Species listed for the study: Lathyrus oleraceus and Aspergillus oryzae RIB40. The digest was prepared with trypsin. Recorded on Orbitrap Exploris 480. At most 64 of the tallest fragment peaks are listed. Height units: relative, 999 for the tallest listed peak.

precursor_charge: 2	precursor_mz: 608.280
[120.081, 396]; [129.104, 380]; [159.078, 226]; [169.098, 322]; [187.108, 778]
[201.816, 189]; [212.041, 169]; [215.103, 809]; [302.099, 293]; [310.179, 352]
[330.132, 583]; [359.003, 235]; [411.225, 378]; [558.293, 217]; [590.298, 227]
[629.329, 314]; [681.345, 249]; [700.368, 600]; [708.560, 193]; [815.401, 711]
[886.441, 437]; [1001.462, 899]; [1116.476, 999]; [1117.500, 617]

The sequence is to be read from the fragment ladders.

Precursor m/z = 608.280, charge = 2+, neutral mass = 1214.545 Da.

Reading the y ions from the C-terminus, with water plus a proton (19.018) as the start:
y2 310.179: +291.161 = perhaps K + Y (order unknown)
y3 411.225: +101.046 = T
y4 558.293: +147.068 = F
y5 629.329: +71.036 = A
y6 700.368: +71.039 = A
y7 815.401: +115.033 = D
y8 886.441: +71.040 = A
y9 1001.462: +115.021 = D
y10 1116.476: +115.014 = D
How far from the last y ion to MH+? 99.08 = V

b series, read from the N-terminus, beginning at a proton (1.007):
b2 215.103: +214.096 = perhaps D + V (order unknown)
b3 330.132: +115.029 = D

Together the steps give VDDADAAFT<291.161>, with each open stretch written as its mass.

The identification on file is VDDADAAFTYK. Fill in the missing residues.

291.161 Da is YK, whose residues add up to 291.158.
Its calculated mass is 1214.546 Da, and the precursor gives 1214.545.

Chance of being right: 99%
Fragment annotation: 120.081 = imm(F), 129.104 = y1-H2O, 187.108 = a2, 215.103 = b2, 302.099 = int(DDA), 310.179 = y2, 330.132 = b3, 411.225 = y3, 558.293 = y4, 629.329 = y5, 700.368 = y6, 815.401 = y7, 886.441 = y8, 1001.462 = y9, 1116.476 = y10